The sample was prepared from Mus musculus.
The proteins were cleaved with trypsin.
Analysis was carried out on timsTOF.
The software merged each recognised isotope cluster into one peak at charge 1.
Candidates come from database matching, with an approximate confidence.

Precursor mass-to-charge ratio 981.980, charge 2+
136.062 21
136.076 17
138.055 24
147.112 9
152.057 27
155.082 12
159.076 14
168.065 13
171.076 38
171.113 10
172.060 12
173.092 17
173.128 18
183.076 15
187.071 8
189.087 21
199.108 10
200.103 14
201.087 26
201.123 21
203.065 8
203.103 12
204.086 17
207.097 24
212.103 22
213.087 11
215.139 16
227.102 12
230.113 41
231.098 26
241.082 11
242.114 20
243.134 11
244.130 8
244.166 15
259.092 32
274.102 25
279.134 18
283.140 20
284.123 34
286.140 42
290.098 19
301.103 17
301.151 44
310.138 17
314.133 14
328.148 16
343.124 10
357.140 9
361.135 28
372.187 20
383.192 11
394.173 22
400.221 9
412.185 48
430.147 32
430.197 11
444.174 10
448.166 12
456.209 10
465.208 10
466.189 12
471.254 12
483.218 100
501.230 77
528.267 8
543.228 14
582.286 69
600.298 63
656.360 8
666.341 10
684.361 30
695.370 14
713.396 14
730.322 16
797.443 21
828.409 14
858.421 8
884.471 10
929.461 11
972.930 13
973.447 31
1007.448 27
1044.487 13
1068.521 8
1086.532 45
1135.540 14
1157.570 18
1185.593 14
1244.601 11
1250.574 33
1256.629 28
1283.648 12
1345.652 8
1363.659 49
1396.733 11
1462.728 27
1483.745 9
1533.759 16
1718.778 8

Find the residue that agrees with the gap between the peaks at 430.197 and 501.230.
The step is 71.033; alanine (A) has residue mass 71.037 and matches it.

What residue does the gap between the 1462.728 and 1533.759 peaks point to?
The spacing comes out at 71.031. That corresponds to alanine (A), residue mass 71.037.

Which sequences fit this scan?
EATQAVLDKPETLSSDAST - very strong

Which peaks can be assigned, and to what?
483.22 → b5-H2O
501.23 → b5
582.29 → b6-H2O
600.30 → b6
1363.66 → y13
412.19 → b4-H2O
301.15 → internal ATQ
284.12 → b3-H2O
1250.57 → y12
361.14 → internal SSDA
1007.45 → y10
1462.73 → y14
201.09 → b2
274.10 → internal SDA
207.10 → y2
189.09 → y2-H2O
283.14 → internal ATQ-H2O
372.19 → internal ATQA
290.10 → internal SSD
310.14 → internal PET-H2O
173.09 → a2
1533.76 → y15
328.15 → internal PET
183.08 → b2-H2O
1135.54 → y11
828.41 → b8
695.37 → b7-H2O
1283.65 → b12
1396.73 → b13
430.20 → b4
400.22 → internal TQAV
528.27 → internal PETLS
1345.65 → y13-H2O

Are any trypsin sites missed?
Count: 0.

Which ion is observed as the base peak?
The identity of the m/z 483.218 peak is b5-H2O: the first 5 residues (EATQA), charge 1+ after loss of water.

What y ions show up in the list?
y2, y10, y11, y12, y13, y14 and y15.

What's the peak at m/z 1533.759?
The signal at m/z 1533.759 corresponds to y15, namely the last 15 residues (AVLDKPETLSSDAST), charge 1+.